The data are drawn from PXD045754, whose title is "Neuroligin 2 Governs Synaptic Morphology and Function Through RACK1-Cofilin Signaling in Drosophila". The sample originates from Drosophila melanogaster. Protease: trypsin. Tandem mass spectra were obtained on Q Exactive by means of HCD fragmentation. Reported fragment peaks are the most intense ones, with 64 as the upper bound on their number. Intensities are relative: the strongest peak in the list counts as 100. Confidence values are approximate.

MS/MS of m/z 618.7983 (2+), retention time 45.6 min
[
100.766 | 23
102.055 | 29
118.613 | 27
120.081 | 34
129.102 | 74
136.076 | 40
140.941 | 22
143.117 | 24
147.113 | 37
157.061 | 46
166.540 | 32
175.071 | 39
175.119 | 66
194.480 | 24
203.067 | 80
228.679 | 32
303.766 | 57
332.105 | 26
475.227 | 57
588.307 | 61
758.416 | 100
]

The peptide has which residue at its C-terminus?
Arginine, written R.

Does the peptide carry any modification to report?
Modifications to report: none.

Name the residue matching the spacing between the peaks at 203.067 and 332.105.
The step is 129.038; glutamate (E) has residue mass 129.043 and matches it.

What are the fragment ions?
y1 (175.119), y4 (475.227), y5 (588.307), y7 (758.416), b2 (203.067), b3 (332.105), a2 (175.071), immonium E (102.055), immonium F (120.081)

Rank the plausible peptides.
SDEFGLIGNER - almost certain

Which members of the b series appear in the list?
b2 and b3.

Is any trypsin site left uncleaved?
None present.

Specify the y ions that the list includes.
y1, y4, y5 and y7.

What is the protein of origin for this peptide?
RH02475p (Dmel\CG9394, Q9W2L6), residues 152 to 162.